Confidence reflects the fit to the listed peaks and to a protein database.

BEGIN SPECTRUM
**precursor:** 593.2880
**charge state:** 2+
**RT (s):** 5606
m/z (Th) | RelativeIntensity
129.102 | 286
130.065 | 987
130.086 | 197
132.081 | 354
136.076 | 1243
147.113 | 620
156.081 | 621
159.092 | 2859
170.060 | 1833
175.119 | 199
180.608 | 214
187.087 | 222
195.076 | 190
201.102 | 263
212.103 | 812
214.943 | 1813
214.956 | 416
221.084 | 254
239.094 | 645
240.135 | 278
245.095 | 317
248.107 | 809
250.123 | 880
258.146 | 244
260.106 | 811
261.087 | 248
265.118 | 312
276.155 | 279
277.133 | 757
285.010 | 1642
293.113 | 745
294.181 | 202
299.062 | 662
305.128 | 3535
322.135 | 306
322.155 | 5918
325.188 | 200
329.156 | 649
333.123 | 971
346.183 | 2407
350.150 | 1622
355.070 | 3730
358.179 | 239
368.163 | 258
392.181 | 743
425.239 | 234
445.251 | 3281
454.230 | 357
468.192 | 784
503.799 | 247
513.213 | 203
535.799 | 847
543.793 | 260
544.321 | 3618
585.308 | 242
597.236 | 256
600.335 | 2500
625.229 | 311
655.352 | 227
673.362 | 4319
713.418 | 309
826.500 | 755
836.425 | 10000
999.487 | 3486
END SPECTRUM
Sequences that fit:
* WYYEVVGGGR 0.99
Mods: none
Elemental formula: C56H76N14O15
Theoretical neutral mass: 1184.5615 Da
Precursor mass error: -0.0 ppm
Matched intensity: 56%
Cleavages seen: 7 of 9
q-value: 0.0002
Observed mass: 1184.561 Da
Assignments: 136.076 (Imm-Y); 159.092 (Imm-W); 175.119 (y1); 265.118 (YE-CO internal); 293.113 (YE internal); 322.155 (a2); 329.156 (y4-NH3); 346.183 (y4); 350.150 (b2); 392.181 (YEV internal); 445.251 (y5); 513.213 (b3); 544.321 (y6); 655.352 (y7-H2O); 673.362 (y7); 836.425 (y8); 999.487 (y9)

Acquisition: Sample source (organism): Nautilia sp. PV-1. Sample conditions: strain: PV-1; material: cells; genome: NZ_CP026530. The protein sample was treated with trypsin for digestion. The mass spectrometer was Q Exactive HF.